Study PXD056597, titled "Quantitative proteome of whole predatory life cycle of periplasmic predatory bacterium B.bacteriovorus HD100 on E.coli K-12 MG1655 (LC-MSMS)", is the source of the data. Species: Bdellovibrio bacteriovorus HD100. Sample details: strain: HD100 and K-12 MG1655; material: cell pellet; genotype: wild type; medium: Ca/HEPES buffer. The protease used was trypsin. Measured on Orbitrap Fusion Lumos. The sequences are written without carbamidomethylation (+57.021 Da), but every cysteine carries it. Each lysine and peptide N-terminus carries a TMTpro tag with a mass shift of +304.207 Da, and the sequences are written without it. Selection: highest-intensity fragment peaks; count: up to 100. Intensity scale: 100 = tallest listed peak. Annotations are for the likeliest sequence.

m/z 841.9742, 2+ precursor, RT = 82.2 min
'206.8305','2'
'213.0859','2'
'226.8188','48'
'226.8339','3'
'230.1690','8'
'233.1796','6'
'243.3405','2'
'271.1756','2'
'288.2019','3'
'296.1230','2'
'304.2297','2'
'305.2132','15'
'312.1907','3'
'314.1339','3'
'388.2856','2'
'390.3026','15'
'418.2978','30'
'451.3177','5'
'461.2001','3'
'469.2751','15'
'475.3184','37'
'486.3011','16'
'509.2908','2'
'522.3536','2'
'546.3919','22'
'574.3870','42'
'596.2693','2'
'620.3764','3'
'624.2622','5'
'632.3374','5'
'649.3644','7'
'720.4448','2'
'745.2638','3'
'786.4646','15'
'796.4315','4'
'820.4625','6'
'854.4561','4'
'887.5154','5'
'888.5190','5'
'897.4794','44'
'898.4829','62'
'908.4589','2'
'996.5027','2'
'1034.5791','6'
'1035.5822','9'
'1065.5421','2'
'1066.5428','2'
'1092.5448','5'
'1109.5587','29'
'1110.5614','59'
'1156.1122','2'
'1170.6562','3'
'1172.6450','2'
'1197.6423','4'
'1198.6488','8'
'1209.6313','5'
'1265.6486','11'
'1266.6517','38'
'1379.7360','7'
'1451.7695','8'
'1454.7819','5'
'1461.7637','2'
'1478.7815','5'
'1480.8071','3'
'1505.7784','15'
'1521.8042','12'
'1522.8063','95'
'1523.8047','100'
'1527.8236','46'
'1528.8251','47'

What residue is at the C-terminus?
Arginine, written R.

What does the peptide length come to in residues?
The peptide is 12 residues long.

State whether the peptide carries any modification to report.
None.

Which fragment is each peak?
y_2 (288.2019), y_4 (486.3011), y_5 (649.3644), y_6 (796.4315), y_7 (897.4794), y_9 (1109.5587), y_11 (1265.6486), b_1 (418.2978), b_2 (475.3184), b_3 (574.3870), b_5 (786.4646), b_6 (887.5154), b_7 (1034.5791), b_8 (1197.6423), y_2-NH3 (271.1756), y_4-NH3 (469.2751), y_5-NH3 (632.3374), a_1 (390.3026), a_3 (546.3919), internal PDT-H2O (296.1230), internal PTL (312.1907), internal PDT (314.1339), internal PDTF (461.2001), internal PDTFY (624.2622), whole tag (305.2132), b_6 iso1 (888.5190)

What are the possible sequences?
LGVPDTFYPTLR
Probability correct: 0.99
Alternative assignments: none

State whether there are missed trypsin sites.
Missed cleavages: none.

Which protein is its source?
Peptidase C1A papain C-terminal domain-containing protein (Bd3247, Q6MIB8), residues 66 to 77.

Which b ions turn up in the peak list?
b1, b2, b3, b5, b6, b7 and b8.

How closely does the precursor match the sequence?
The error is -1.5 ppm relative to the theoretical m/z of 841.9755.